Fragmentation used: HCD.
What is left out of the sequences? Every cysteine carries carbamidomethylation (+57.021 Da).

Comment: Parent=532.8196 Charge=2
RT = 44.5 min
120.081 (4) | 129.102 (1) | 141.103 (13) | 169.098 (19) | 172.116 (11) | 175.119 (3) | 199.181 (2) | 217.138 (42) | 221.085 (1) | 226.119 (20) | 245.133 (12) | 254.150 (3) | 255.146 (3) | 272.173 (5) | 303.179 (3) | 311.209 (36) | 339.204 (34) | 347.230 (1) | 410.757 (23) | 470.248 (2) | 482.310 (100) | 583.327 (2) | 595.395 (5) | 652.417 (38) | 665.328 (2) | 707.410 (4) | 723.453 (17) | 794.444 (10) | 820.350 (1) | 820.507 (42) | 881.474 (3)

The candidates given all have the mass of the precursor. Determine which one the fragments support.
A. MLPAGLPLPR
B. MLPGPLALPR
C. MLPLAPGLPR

A, which is MLPAGLPLPR. Count the b and y ions that match: 11 for A, 6 for B and 6 for C.

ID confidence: 99%
Ion assignments: y1+ (175.119) | y2+ (272.173) | y4+ (482.310) | y5+ (595.395) | y6+ (652.417) | y7+ (723.453) | y8+ (820.507) | y8++ (410.757) | b2+ (245.133) | b5+ (470.248) | b6+ (583.327) | y2-NH3+ (255.146) | a2+ (217.138) | int. PA-CO (141.103) | int. PA (169.098) | int. PAG (226.119) | int. LPAG (339.204)